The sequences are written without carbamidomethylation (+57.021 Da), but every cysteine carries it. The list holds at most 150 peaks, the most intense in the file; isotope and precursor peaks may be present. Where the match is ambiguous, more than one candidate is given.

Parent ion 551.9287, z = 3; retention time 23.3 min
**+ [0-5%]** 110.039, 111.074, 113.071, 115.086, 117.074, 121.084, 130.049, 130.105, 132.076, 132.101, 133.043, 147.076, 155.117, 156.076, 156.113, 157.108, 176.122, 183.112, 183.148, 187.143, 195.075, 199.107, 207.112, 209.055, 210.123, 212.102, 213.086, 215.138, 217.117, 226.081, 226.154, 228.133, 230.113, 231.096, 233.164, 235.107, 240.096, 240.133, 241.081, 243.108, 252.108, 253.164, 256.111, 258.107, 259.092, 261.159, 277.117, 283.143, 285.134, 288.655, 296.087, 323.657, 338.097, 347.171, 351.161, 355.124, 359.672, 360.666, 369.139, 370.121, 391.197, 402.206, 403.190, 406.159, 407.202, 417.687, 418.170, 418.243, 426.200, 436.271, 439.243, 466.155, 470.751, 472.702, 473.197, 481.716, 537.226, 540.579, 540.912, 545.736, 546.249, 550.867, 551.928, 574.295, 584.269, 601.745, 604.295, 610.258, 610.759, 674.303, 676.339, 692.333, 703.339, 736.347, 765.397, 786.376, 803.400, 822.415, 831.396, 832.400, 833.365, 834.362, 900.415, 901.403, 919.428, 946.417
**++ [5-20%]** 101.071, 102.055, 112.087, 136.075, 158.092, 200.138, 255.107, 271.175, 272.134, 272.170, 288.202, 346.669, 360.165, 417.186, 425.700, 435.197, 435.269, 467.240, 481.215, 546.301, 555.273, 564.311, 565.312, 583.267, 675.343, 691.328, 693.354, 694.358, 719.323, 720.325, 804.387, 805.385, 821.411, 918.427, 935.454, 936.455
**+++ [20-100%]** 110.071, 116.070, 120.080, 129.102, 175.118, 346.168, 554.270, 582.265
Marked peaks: 175.118 y1 +R | 288.202 y2 +L | 435.269 y3 +F | 564.311 y4 +E | 693.354 y5 +E | 821.411 y6 +Q | 935.454 y7 +N | 272.134 b2 +DR | 435.197 b3 +Y | 582.265 b4 +F | 719.323 b5 +H | 360.165 b5 2+ | 833.365 b6 +N | 417.186 b6 2+ | 481.215 b7 2+ +Q | 545.736 b8 2+ +E | 610.258 b9 2+ +E | 157.108 y1-H2O | 158.092 y1-NH3 | 271.175 y2-NH3 | 418.243 y3-NH3 | 546.301 y4-H2O | 675.343 y5-H2O | 803.400 y6-H2O | 804.387 y6-NH3 | 402.206 y6-H2O 2+ | 918.427 y7-NH3 | 255.107 b2-NH3 | 418.170 b3-NH3 | 351.161 b5-H2O 2+ | 472.702 b7-NH3 2+ | 537.226 b8-NH3 2+ | 601.745 b9-NH3 2+ | 407.202 a3 | 554.270 a4 | 691.328 a5 | 546.249 prec-NH3 3+ | 551.928 prec 3+ | 230.113 int(QE-CO) | 231.096 int(EE-CO) | 233.164 int(FL-CO) | 240.096 int(QE-H2O) | 241.081 int(EE-H2O) | 243.108 int(NQ) | 252.108 int(HN) | 258.107 int(QE) | 259.092 int(EE) | 261.159 int(FL) | 277.117 int(EF) | 285.134 int(FH) | 406.159 int(EEF) | 467.240 int(RYF) | 604.295 int(RYFH) | 101.071 imm Q | 102.055 imm E | 110.071 imm H | 112.087 imm R-NH3 | 120.080 imm F | 136.075 imm Y | 111.074 imm H M+1 | 121.084 imm F M+1 | 176.122 y1 M+1 | 256.111 b2-NH3 M+1 | 360.666 b5 2+ M+1 | 417.687 b6 2+ M+1 | 436.271 y3 M+1 | 481.716 b7 2+ M+1 | 555.273 a4 M+1 | 565.312 y4 M+1 | 583.267 b4 M+1 | 584.269 b4 M+2 | 610.759 b9 2+ M+1 | 692.333 a5 M+1 | 694.358 y5 M+1 | 720.325 b5 M+1 | 805.385 y6-NH3 M+1 | 822.415 y6 M+1 | 834.362 b6 M+1 | 919.428 y7-NH3 M+1 | 936.455 y7 M+1
Putative peptide: DRYFHNQEEFLR (99%)
Mods: none; Chemical formula: C74H104N22O22; Calculated monoisotopic mass: 1652.7696 Da; Mass error: -3.2 ppm; Intensity explained: 68%; Cleavages seen: 10 of 11; Source protein: HLA class II histocompatibility antigen, DR beta 3 chain (HLA-DRB3, P79483); Residues: 57-68; Species: Homo sapiens; Order taken from the database: D1-R2

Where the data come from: The sample material stems from Homo sapiens. Recorded for this sample: strain: EBV-transformed B-lymphoblastoid cell line; material: cells; medium: RPMI with 10% fetal calf serum; extract: HLA-DQ bound peptides, anti-DQ affinity purification and acid elution; method: nano-LC C18, Q Exactive data-dependent acquisition, positive mode. Fragmentation: HCD.